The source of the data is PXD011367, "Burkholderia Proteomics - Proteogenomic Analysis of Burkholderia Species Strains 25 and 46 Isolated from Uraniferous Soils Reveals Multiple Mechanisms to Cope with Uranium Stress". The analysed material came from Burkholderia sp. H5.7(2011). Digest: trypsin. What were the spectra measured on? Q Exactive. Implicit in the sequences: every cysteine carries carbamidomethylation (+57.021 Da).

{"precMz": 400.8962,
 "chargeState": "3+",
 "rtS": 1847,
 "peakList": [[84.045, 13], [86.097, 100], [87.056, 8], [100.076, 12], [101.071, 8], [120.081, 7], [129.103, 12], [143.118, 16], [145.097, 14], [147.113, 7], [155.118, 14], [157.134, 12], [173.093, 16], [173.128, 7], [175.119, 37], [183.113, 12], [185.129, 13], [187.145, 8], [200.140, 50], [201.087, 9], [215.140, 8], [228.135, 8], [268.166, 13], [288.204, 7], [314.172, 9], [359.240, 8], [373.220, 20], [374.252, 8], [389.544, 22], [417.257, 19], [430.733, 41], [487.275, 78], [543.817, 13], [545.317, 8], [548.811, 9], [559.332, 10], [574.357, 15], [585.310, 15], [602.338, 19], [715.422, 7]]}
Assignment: NLLDRETALR (confidence 99%)
PTMs: none
Elemental formula: C50H89N17O17
Theoretical neutral mass: 1199.6622 Da
Error: +3.8 ppm
Intensity explained: 62%
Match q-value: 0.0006
Measured neutral mass: 1199.667 Da
Peak assignments:
175.12	y1
288.20	y2
359.24	y3
373.22	y6++
430.73	y7++
487.28	y8++
543.82	y9++
228.14	b2
87.06	a1
200.14	a2
145.10	TA-CO internal
157.13	AL-CO internal
173.09	TA internal
185.13	AL internal
84.05	immonium E-H2O
86.10	immonium L/I